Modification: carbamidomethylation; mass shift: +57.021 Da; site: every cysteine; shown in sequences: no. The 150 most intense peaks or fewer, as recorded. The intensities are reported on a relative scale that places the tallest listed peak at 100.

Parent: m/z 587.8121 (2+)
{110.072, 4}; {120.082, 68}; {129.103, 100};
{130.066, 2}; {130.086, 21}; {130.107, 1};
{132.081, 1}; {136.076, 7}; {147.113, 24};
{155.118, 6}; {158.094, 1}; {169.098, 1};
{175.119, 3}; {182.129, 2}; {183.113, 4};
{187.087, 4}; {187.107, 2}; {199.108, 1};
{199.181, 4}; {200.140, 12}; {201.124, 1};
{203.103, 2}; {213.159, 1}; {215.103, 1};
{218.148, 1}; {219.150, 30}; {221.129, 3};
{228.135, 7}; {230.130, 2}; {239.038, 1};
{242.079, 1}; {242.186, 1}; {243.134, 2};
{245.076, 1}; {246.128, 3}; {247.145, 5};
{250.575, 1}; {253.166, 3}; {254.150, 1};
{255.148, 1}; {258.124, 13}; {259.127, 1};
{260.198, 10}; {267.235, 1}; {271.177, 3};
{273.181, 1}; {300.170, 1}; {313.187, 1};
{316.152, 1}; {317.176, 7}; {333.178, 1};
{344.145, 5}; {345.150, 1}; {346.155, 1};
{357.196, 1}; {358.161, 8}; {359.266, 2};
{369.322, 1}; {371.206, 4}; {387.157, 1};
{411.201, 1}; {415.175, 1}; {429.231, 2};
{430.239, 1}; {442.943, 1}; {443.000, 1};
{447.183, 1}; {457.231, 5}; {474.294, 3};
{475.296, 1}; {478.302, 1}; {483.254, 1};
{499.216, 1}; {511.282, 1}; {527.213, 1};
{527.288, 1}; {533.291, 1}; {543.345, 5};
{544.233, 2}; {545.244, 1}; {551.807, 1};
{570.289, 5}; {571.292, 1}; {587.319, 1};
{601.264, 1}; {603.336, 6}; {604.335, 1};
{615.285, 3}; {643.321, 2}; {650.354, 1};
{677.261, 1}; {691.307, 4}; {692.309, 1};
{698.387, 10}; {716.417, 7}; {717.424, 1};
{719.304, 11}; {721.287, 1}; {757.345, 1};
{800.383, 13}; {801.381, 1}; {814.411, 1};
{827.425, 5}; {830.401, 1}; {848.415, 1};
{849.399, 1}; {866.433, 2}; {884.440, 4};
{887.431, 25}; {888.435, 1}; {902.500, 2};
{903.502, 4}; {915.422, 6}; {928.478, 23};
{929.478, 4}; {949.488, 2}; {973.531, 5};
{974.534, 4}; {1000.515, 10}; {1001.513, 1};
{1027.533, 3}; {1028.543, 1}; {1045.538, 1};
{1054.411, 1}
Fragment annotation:
y1 +K 147.113
y2 +L 260.198
y3 +V 359.266
y7 827.425
y8 +T 928.478
b2 +FV 247.145
b4 +TE[Cation:Na] 499.216
b6 +GY 719.304
b8 +PV 915.422
y1-H2O 129.103
y1-NH3 130.086
y2-H2O 242.186
a2 219.150
a6 691.307
a8 887.431
imm. F 120.082
imm. Y 136.076
y1-H2O+i 130.107
a6+i 692.309
a8+i 888.435
y8+i 929.478
Candidate peptides:
1. FVTEGYPVLK with a sodium ion in place of a proton (+21.982 Da) (unlocalised) (0.90)
Neutral mass: 1173.610 Da

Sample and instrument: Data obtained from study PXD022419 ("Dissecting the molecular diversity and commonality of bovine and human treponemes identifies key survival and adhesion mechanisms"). Enzyme: trypsin. The experiment used Q Exactive as its mass spectrometer.